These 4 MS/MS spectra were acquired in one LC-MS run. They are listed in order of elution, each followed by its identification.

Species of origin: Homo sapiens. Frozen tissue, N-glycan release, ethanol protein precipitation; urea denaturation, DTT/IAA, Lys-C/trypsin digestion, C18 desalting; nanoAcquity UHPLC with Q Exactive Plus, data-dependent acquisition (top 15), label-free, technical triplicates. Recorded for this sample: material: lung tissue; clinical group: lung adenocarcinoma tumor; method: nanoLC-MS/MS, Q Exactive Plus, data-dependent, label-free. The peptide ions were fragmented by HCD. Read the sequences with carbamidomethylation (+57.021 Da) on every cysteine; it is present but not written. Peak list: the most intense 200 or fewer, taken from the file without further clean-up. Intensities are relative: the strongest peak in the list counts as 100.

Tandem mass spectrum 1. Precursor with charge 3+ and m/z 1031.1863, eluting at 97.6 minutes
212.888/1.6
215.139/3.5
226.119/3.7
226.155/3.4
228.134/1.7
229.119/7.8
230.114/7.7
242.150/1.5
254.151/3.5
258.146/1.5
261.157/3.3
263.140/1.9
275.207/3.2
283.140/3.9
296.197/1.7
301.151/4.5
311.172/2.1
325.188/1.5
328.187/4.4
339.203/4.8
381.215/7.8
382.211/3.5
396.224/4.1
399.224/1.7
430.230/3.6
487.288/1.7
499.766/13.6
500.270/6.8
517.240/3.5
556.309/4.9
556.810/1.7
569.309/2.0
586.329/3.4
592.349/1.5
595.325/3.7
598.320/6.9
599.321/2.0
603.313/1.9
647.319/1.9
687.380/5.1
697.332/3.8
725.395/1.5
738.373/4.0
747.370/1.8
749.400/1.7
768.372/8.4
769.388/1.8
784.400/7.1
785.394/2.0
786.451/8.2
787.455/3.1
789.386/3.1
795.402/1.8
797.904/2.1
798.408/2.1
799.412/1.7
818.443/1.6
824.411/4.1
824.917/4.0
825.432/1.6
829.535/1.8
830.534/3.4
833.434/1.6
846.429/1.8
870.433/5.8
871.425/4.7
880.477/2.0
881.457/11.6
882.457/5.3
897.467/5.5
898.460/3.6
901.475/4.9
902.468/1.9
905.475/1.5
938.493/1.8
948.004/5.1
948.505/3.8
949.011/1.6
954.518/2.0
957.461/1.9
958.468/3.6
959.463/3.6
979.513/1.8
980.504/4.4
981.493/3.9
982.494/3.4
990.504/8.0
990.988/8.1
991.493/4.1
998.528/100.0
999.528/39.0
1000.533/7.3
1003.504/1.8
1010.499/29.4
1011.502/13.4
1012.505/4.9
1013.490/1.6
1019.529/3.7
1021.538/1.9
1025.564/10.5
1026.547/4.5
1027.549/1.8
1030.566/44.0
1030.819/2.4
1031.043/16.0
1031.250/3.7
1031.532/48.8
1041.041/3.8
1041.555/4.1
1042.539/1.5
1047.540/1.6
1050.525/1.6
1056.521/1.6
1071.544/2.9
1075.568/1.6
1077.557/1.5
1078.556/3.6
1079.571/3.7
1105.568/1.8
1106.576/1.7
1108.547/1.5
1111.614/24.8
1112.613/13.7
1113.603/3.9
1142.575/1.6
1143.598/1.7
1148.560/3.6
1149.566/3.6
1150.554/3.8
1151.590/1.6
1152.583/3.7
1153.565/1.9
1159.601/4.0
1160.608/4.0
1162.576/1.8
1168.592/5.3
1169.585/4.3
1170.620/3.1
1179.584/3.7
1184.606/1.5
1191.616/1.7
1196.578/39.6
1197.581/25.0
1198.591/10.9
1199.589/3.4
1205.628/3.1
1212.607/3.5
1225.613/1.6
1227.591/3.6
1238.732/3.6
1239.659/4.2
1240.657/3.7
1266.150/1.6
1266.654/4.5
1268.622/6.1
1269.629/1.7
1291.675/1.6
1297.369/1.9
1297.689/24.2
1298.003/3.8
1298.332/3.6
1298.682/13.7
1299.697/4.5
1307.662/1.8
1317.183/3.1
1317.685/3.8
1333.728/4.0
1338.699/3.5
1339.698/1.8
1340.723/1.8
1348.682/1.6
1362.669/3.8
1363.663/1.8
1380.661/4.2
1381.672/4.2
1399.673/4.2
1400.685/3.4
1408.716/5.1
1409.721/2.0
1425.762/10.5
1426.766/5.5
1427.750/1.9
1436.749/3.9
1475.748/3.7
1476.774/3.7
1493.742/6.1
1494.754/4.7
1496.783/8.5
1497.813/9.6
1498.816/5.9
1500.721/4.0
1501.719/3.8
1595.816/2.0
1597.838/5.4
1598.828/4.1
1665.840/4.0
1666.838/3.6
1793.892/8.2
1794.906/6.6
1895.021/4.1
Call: DLVMTHALEWPSLTAQWLPDVTRPEGK as its M+1 isotope
Conf.: 0.90
Calculated mass: 3089.5644 Da
Residues whose order the peaks leave open: D1-L2, M4-T5, P24-K27
Fragment ions:
| m/z | ion |
|---|---|
| 215.139 | internal LT |
| 229.119 | b2 |
| 283.140 | internal TAQ-H2O |
| 301.151 | internal TAQ |
| 328.187 | b3 |
| 399.224 | internal PSLT |
| 430.230 | y4 |
| 499.766 | y9++ |
| 500.270 | y9++ isotope |
| 556.309 | y10++ |
| 556.810 | y10++ isotope |
| 569.309 | y5-NH3 |
| 586.329 | y5 |
| 598.320 | internal PSLTAQ |
| 599.321 | internal PSLTAQ isotope |
| 647.319 | b11++ |
| 687.380 | y6 |
| 697.332 | b6 |
| 738.373 | b13-H2O++ |
| 747.370 | b13++ |
| 768.372 | b7 |
| 786.451 | y7 |
| 787.455 | y7 isotope |
| 797.904 | b14++ |
| 798.408 | b14++ isotope |
| 824.411 | b15-H2O++ |
| 824.917 | b15-H2O++ isotope |
| 881.457 | b8 |
| 882.457 | b8 isotope |
| 901.475 | y8 |
| 948.004 | y17++ |
| 948.505 | y17++ isotope |
| 949.011 | y17++ 2nd isotope |
| 981.493 | y9-NH3 |
| 982.494 | y9-NH3 isotope |
| 998.528 | y9 |
| 999.528 | y9 isotope |
| 1000.533 | y9 2nd isotope |
| 1010.499 | b9 |
| 1011.502 | b9 isotope |
| 1012.505 | b9 2nd isotope |
| 1041.041 | y18++ |
| 1105.568 | y19++ |
| 1111.614 | y10 |
| 1112.613 | y10 isotope |
| 1168.592 | a10 |
| 1169.585 | a10 isotope |
| 1196.578 | b10 |
| 1197.581 | b10 isotope |
| 1198.591 | b10 2nd isotope |
| 1199.589 | b10 3rd isotope |
| 1266.150 | y22++ |
| 1266.654 | y22++ isotope |
| 1297.689 | y11 |
| 1298.682 | y11 isotope |
| 1307.662 | y23-H2O++ |
| 1362.669 | b12-H2O |
| 1363.663 | b12-H2O isotope |
| 1380.661 | b12 |
| 1381.672 | b12 isotope |
| 1408.716 | y12-NH3 |
| 1409.721 | y12-NH3 isotope |
| 1425.762 | y12 |
| 1426.766 | y12 isotope |
| 1475.748 | b13-H2O |
| 1493.742 | b13 |
| 1494.754 | b13 isotope |
| 1496.783 | y13 |
| 1597.838 | y14 |
| 1598.828 | y14 isotope |
| 1665.840 | b15 |
| 1666.838 | b15 isotope |
| 1793.892 | b16 |
| 1794.906 | b16 isotope |
| 1895.021 | y17 |

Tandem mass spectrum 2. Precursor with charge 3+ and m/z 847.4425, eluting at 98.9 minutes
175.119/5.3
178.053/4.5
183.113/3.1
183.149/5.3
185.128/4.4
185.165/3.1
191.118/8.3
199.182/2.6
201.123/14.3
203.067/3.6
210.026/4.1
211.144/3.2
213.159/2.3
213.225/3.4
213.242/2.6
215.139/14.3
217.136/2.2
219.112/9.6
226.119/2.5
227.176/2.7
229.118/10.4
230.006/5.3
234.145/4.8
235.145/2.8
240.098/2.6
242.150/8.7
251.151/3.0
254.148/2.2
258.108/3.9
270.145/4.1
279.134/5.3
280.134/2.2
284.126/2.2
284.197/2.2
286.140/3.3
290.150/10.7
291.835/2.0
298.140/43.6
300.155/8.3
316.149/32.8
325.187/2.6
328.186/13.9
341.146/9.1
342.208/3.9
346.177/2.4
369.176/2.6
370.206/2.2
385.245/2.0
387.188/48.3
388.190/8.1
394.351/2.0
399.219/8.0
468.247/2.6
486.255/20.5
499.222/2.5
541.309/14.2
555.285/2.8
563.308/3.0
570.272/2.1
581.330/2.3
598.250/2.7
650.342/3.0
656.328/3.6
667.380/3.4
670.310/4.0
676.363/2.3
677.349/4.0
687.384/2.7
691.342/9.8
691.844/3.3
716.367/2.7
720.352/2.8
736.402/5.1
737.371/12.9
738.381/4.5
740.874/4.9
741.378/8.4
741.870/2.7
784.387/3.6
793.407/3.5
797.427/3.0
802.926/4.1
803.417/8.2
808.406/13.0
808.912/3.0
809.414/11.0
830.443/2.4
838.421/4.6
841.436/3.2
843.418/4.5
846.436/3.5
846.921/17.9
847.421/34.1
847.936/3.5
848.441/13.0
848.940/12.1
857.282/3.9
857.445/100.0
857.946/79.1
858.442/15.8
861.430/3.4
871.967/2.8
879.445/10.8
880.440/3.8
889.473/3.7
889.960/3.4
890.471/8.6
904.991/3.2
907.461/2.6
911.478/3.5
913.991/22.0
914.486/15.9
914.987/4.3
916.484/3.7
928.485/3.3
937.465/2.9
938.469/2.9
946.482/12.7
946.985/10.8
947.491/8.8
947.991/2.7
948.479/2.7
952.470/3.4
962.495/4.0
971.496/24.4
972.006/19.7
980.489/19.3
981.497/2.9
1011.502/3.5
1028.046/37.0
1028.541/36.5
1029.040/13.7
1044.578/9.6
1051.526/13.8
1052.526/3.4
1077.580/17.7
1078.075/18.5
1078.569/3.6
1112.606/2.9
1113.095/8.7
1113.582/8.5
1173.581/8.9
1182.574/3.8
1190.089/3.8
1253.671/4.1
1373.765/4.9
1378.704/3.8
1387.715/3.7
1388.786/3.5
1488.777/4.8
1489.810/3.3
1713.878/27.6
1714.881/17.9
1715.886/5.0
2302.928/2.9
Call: DSLAVIDIPGADTLDKLFDHAVSK
Conf.: 0.99
Calculated mass: 2539.3170 Da
Residues whose order the peaks leave open: D1-S2, P9-A11, T13-D15, H20-V22, S23-K24
Fragment ions:
| m/z | ion |
|---|---|
| 183.113 | internal SL-H2O |
| 183.149 | internal IP-CO |
| 185.128 | internal LA |
| 185.165 | internal VI-CO |
| 201.123 | internal SL |
| 203.067 | b2 |
| 211.144 | internal IP |
| 213.159 | internal VI |
| 215.139 | internal TL |
| 226.119 | internal PGA |
| 229.118 | internal ID |
| 234.145 | y2 |
| 284.197 | internal LAV |
| 298.140 | b3-H2O |
| 316.149 | b3 |
| 328.186 | internal VID |
| 341.146 | internal PGAD |
| 369.176 | b4-H2O |
| 387.188 | b4 |
| 388.190 | b4 isotope |
| 468.247 | b5-H2O |
| 486.255 | b5 |
| 541.309 | y5 |
| 581.330 | b6-H2O |
| 656.328 | y6 |
| 687.384 | y12++ |
| 803.417 | y7 |
| 841.436 | p-H2O+++ |
| 857.445 | y16++ |
| 857.946 | y16++ isotope |
| 858.442 | y16++ 2nd isotope |
| 904.991 | y17-H2O++ |
| 913.991 | y17++ |
| 914.486 | y17++ isotope |
| 914.987 | y17++ 2nd isotope |
| 916.484 | y8 |
| 962.495 | y18-H2O++ |
| 971.496 | y18++ |
| 972.006 | y18++ isotope |
| 1028.046 | y19++ |
| 1028.541 | y19++ isotope |
| 1029.040 | y19++ 2nd isotope |
| 1044.578 | y9 |
| 1077.580 | y20++ |
| 1078.075 | y20++ isotope |
| 1078.569 | y20++ 2nd isotope |
| 1113.095 | y21++ |
| 1373.765 | y12 |
| 1488.777 | y13 |
| 1713.878 | y16 |
| 1714.881 | y16 isotope |
| 1715.886 | y16 2nd isotope |

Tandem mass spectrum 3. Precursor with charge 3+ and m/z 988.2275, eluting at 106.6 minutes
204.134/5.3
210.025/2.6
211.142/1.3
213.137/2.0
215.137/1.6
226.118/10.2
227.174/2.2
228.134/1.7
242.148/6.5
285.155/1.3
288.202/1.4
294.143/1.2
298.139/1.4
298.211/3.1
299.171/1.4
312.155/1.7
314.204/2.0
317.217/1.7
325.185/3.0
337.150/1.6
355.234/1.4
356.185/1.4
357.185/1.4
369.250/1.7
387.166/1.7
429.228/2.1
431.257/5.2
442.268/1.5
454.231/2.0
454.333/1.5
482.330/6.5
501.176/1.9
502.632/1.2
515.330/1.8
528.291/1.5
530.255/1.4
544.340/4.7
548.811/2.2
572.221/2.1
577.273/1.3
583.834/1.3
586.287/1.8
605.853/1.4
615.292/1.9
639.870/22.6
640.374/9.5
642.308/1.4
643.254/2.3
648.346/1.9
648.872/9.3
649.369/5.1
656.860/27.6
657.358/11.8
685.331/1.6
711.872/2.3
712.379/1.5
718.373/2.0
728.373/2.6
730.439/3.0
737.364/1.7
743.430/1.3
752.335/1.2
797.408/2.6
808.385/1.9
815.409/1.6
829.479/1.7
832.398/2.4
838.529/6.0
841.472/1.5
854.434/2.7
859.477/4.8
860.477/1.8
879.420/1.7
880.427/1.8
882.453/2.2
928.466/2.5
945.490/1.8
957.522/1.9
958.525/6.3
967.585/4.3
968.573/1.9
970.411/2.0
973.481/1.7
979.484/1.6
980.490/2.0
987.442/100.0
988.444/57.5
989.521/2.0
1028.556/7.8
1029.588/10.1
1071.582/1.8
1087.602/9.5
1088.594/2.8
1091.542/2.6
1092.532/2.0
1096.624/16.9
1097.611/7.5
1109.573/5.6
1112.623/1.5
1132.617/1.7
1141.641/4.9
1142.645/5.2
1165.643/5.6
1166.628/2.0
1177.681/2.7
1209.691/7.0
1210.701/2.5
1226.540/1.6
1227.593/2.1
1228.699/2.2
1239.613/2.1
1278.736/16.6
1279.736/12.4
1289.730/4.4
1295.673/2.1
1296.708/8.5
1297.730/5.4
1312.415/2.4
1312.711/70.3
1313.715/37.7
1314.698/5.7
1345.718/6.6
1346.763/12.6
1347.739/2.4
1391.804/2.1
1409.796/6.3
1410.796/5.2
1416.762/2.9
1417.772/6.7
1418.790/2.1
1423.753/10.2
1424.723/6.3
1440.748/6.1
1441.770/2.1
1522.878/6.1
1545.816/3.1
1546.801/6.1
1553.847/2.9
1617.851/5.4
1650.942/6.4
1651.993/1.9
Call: ALLALKEVEEISLLQPQVEESVLNLGK
Conf.: 0.99
Calculated mass: 2961.6638 Da
Residues whose order the peaks leave open: A1-L3, K6-E7, P16-Q17, V18-E19, S21-V22, G26-K27
Fragment ions:
| m/z | ion |
|---|---|
| 204.134 | y2 |
| 226.118 | internal QP |
| 227.174 | internal LL |
| 228.134 | internal QV |
| 242.148 | internal LQ |
| 285.155 | internal NLG |
| 298.211 | b3 |
| 314.204 | internal ISL |
| 317.217 | y3 |
| 325.185 | internal PQV |
| 355.234 | internal LLQ |
| 369.250 | b4 |
| 431.257 | y4 |
| 454.333 | a5 |
| 482.330 | b5 |
| 544.340 | y5 |
| 548.811 | b10++ |
| 639.870 | b12-H2O++ |
| 640.374 | b12-H2O++ isotope |
| 648.346 | y12-NH3++ |
| 648.872 | b12++ |
| 649.369 | b12++ isotope |
| 656.860 | y12++ |
| 657.358 | y12++ isotope |
| 711.872 | y13-H2O++ |
| 712.379 | y13-H2O++ isotope |
| 730.439 | y7 |
| 838.529 | b8 |
| 841.472 | y8-H2O |
| 859.477 | y8 |
| 860.477 | y8 isotope |
| 967.585 | b9 |
| 1087.602 | y10 |
| 1096.624 | b10 |
| 1112.623 | y20++ |
| 1209.691 | b11 |
| 1210.701 | b11 isotope |
| 1278.736 | b12-H2O |
| 1279.736 | b12-H2O isotope |
| 1295.673 | y12-NH3 |
| 1296.708 | b12 |
| 1297.730 | y23++ |
| 1312.711 | y12 |
| 1313.715 | y12 isotope |
| 1314.698 | b24-H2O++ |
| 1391.804 | b13-H2O |
| 1409.796 | b13 |
| 1410.796 | b13 isotope |
| 1423.753 | y13-NH3 |
| 1440.748 | y13 |
| 1522.878 | b14 |
| 1553.847 | y14 |
| 1650.942 | b15 |

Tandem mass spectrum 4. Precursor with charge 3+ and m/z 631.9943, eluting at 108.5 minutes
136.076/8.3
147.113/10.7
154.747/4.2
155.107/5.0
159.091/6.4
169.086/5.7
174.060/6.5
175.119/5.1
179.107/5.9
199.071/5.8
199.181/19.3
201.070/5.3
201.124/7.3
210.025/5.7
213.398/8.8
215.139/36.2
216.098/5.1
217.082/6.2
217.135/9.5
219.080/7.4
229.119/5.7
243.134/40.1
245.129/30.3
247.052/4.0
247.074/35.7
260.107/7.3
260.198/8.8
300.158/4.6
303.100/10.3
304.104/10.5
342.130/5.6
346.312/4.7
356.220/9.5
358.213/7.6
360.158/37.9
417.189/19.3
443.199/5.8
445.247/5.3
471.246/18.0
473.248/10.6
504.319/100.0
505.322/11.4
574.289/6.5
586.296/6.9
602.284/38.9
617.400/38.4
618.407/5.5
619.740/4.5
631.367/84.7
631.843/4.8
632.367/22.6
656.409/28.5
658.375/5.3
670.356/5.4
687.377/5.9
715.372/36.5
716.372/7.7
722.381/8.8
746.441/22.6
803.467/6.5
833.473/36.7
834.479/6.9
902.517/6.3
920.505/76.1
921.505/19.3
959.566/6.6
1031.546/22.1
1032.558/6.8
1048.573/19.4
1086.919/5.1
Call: MDLIELMQSSELPFIK
Conf.: 0.99
Calculated mass: 1892.9628 Da
Residues whose order the peaks leave open: M1-D2, P13-F14
Fragment ions:
| m/z | ion |
|---|---|
| 147.113 | y1 |
| 199.071 | internal SE-H2O |
| 201.124 | internal DL-CO |
| 215.139 | internal IE-CO |
| 216.098 | internal QS |
| 217.082 | internal SE |
| 217.135 | internal LM-CO |
| 219.080 | a2 |
| 229.119 | internal DL |
| 243.134 | internal IE |
| 245.129 | internal LM |
| 247.074 | b2 |
| 260.107 | internal MQ |
| 260.198 | y2 |
| 356.220 | internal LIE |
| 358.213 | internal LPF |
| 360.158 | b3 |
| 445.247 | a4 |
| 471.246 | internal DLIE |
| 473.248 | b4 |
| 504.319 | y4 |
| 505.322 | y4 isotope |
| 574.289 | a5 |
| 602.284 | b5 |
| 617.400 | y5 |
| 618.407 | y5 isotope |
| 687.377 | a6 |
| 715.372 | b6 |
| 716.372 | b6 isotope |
| 746.441 | y6 |
| 833.473 | y7 |
| 834.479 | y7 isotope |
| 920.505 | y8 |
| 921.505 | y8 isotope |
| 1031.546 | y9-NH3 |
| 1032.558 | y9-NH3 isotope |
| 1048.573 | y9 |